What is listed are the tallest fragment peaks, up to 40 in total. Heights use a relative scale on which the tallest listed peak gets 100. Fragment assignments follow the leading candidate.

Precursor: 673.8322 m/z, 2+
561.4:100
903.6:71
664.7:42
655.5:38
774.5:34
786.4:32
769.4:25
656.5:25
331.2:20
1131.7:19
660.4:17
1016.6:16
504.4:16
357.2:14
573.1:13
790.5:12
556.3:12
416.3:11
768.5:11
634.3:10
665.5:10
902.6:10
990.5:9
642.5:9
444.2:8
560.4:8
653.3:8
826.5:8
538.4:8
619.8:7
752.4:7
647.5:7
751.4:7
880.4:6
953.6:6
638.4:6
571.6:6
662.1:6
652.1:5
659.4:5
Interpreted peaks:
331.2 → b3
357.2 → y3
416.3 → a4
444.2 → b4
504.4 → y4
556.3 → b5-NH3
561.4 → y5
642.5 → y6-H2O
659.4 → a6
660.4 → y6
664.7 → precursor-H2O^2
769.4 → b7-NH3
774.5 → y7
786.4 → b7
826.5 → b8-NH3
903.6 → y8
990.5 → b9
1016.6 → y9
1131.7 → y10
Interpretation: TNDIENVGFTAR[+10.0083]
Confidence in the match: very strong
Theoretical neutral mass: 1345.6502 Da | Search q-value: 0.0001 | From protein: Alanine--tRNA ligase (alaS, A6QHF9)

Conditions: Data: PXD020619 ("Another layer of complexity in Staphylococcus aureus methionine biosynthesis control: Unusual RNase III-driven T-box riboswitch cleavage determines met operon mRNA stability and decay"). Species sampled: Staphylococcus aureus subsp. aureus str. Newman. Enzymatic digestion was performed using trypsin. Frag. method: CID. Fragment masses are of low resolution, good to about 0.5 m/z.